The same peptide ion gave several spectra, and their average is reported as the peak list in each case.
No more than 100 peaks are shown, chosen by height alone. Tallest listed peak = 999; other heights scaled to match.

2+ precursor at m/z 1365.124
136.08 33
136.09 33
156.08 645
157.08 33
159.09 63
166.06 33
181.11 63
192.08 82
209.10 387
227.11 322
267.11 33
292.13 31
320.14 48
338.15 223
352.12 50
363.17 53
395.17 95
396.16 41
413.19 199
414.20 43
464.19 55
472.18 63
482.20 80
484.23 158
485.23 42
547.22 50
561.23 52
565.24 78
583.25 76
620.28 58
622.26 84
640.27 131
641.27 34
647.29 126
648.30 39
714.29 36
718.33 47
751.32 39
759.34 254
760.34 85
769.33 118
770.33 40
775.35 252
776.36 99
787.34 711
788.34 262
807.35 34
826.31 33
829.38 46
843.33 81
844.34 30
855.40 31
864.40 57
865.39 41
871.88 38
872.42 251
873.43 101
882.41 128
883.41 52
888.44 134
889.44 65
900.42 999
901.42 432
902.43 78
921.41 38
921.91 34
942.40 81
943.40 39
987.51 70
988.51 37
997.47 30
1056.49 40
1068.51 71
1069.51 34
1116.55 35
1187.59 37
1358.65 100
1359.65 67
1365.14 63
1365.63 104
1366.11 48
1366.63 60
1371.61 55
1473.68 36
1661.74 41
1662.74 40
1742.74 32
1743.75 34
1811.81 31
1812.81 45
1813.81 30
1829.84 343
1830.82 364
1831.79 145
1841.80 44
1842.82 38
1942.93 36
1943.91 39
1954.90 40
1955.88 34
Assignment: AHEGSTGFIPAGMDGNAEVIGAYAWAH, 0.99
PTMs: none; Chemical formula: C121H173N33O38S; Monoisotopic mass: 2728.2340 Da; Bond coverage: 23 of 26; Protein: Phosphopentomutase (deoB, P0A6K6); Location: 64-90; Species: Escherichia coli
Peak annotations: 136.08 imm(Y), 156.08 y1, 157.08 y1 iso1, 159.09 imm(W), 181.11 a2, 209.10 b2, 227.11 y2, 267.11 internal-HE, 292.13 internal-GAY, 320.14 b3-H2O, 338.15 b3, 363.17 internal-GAYA, 395.17 b4, 413.19 y3, 414.20 internal-NAEV, 464.19 b5-H2O, 472.18 internal-PAGMD, 482.20 b5, 484.23 y4, 485.23 y4 iso1, 565.24 b6-H2O, 583.25 b6, 622.26 b7-H2O, 640.27 b7, 641.27 b7 iso1, 647.29 y5, 648.30 y5 iso1, 718.33 y6, 759.34 a8, 760.34 a8 iso1, 769.33 b8-H2O, 770.33 b8-H2O iso1, 775.35 y7, 776.36 y7 iso1, 787.34 b8, 788.34 b8 iso1, 807.35 b17++, 871.88 b18++, 872.42 a9, 873.43 a9 iso1, 882.41 b9-H2O, 883.41 b9-H2O iso1, 888.44 y8, 889.44 y8 iso1, 900.42 b9, 901.42 b9 iso1, 902.43 b9 iso2, 921.41 b19++, 921.91 b19++ iso1, 987.51 y9, 988.51 y9 iso1, 997.47 b10, 1068.51 b11, 1069.51 b11 iso1, 1116.55 y10, 1187.59 y11, 1358.65 y13, 1359.65 y13 iso1, 1365.14 parent++, 1365.63 parent++ iso1, 1366.11 parent++ iso2, 1366.63 parent++ iso3, 1371.61 b14, 1473.68 y14, 1661.74 y16, 1662.74 y16 iso1, 1742.74 b18, 1743.75 b18 iso1, 1811.81 y18-H2O, 1812.81 y18-NH3, 1813.81 a19, 1829.84 y18, 1830.82 y18 iso1, 1841.80 b19, 1842.82 b19 iso1, 1942.93 y19, 1943.91 y19 iso1, 1954.90 b20, 1955.88 b20 iso1

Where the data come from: Sample from Escherichia coli. Precursors were fragmented using HCD.